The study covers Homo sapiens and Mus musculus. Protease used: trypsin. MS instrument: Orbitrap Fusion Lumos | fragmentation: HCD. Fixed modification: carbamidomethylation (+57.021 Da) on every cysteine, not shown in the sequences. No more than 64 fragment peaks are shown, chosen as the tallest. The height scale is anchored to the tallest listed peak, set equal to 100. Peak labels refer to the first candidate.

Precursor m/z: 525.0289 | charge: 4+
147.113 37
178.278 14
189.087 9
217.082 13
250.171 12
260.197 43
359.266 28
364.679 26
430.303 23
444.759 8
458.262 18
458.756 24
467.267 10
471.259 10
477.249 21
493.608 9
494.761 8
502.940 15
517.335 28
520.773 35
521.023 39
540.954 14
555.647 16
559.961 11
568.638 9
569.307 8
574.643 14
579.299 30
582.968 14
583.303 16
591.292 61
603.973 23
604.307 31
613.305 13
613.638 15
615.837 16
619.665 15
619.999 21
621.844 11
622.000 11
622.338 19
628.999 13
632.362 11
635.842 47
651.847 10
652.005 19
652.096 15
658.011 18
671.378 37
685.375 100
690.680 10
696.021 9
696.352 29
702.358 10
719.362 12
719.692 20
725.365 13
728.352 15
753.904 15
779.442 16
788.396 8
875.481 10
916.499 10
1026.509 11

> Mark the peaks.
y1 +K	147.113
y2 +I	260.197
y4 +GC	477.249
y5 +N	591.292
y6 +H	728.352
y6++	364.679
y14+++	555.647
b2 +SE	217.082
b10++	579.299
b11++ +L	635.842
b12++ +V	685.375
b13++ +H	753.904
b13+++	502.940
b14+++ +N	540.954
b15+++ +G	559.961
b16+++ +C	613.305
a2	189.087
parent-NH3++++	520.773
parent-NH3++++ M+1	521.023
b16+++ M+1	613.638

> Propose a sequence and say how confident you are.
SETDLRRLGELVHNGCIK
P(correct): 99%